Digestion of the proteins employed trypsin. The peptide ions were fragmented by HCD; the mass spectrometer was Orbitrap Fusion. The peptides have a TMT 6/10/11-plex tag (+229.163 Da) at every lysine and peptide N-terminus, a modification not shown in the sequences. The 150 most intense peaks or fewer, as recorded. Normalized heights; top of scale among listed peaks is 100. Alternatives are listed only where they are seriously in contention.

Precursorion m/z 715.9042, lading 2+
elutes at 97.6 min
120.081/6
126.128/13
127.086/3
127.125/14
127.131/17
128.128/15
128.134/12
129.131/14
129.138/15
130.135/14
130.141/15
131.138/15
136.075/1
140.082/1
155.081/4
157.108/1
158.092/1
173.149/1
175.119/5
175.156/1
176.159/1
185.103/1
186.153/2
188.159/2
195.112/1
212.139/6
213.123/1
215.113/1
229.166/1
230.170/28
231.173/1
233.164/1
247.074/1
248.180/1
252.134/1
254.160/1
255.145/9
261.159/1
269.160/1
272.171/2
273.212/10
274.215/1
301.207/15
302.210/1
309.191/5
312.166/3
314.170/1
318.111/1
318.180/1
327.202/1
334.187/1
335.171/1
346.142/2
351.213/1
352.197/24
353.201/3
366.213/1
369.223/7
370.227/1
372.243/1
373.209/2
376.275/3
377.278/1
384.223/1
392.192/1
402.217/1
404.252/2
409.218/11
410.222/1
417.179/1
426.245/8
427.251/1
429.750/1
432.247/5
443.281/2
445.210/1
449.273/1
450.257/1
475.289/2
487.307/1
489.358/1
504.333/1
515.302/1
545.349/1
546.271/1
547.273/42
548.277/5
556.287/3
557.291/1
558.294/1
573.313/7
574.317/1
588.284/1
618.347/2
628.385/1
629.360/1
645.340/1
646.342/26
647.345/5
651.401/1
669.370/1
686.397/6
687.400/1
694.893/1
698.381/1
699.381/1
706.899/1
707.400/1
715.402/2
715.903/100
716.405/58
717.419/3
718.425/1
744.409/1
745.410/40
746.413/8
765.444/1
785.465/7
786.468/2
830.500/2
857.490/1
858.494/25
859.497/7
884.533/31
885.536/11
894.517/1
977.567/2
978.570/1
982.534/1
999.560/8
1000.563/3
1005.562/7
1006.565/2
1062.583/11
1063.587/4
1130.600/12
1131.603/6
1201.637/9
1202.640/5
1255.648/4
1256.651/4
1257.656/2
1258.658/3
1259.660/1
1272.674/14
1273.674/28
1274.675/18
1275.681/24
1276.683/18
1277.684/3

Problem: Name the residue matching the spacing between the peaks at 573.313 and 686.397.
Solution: Between the peaks lies a gap of 113.084, matching leucine or isoleucine (L/I), for which the residue mass is 113.084.

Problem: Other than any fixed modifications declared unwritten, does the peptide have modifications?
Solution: Negative.

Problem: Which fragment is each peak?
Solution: 715.903 precursor(2+) | 716.405 precursor(2+) M+1 | 547.273 b3 | 745.410 b5 | 884.533 y8 | 230.170 tag ion | 646.342 b4 | 858.494 b6 | 352.197 y3-17 | 127.131 tag reporter | 130.141 tag reporter | 129.138 tag reporter | 128.128 tag reporter | 301.207 b1 | 131.138 tag reporter | 127.125 tag reporter | 130.135 tag reporter | 129.131 tag reporter | 126.128 tag reporter | 1130.600 y10 | 128.134 tag reporter | 885.536 y8 M+1 | 409.218 y4-17 | 1062.583 b8 | 273.212 a1 | 255.145 y2-17 | 426.245 y4 | 999.560 y9 | 746.413 b5 M+1 | 1005.562 b7 | 785.465 y7 | 859.497 b6 M+1 | 369.223 y3 | 573.313 y5 | 686.397 y6 | 1131.603 y10 M+1 | 120.081 imm F | 548.277 b3 M+1 | 432.247 b2 | 647.345 b4 M+1 | 175.119 y1 | 1063.587 b8 M+1 | 155.081 GP internal | 1000.563 y9 M+1 | 556.287 y5-17 | 717.419 a5 | 127.086 GP-28 internal | 353.201 y3-17 M+1 | 830.500 a6 | 1006.565 b7 M+1 | 404.252 a2 | 618.347 a4 | 977.567 a7 | 272.171 y2 | 786.468 y7 M+1 | 346.142 MDV internal | 706.899 precursor-18(2+) | 351.213 y3-18 | 687.400 y6 M+1 | 574.317 y5 M+1 | 410.222 y4-17 M+1 | 669.370 y6-17 | 231.173 tag ion M+1 | 445.210 MDVV internal | 982.534 y9-17 | 318.180 LFG internal | 314.170 DVV internal | 158.092 y1-17 | 302.210 b1 M+1 | 427.251 DVVL internal | 195.112 PP internal | 157.108 y1-18 | 247.074 MD internal | 261.159 LF internal | 707.400 precursor-18(2+) M+1 | 370.227 y3 M+1 | 254.160 y2-18 | 978.570 a7 M+1 | 252.134 GPP internal | 233.164 LF-28 internal | 718.425 a5 M+1 | 274.215 a1 M+1 | 557.291 y5-17 M+1

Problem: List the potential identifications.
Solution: AMDVVLFGPPR (0.99)

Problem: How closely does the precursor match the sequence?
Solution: Compared with the calculated m/z (715.9050), the error amounts to -1.1 ppm.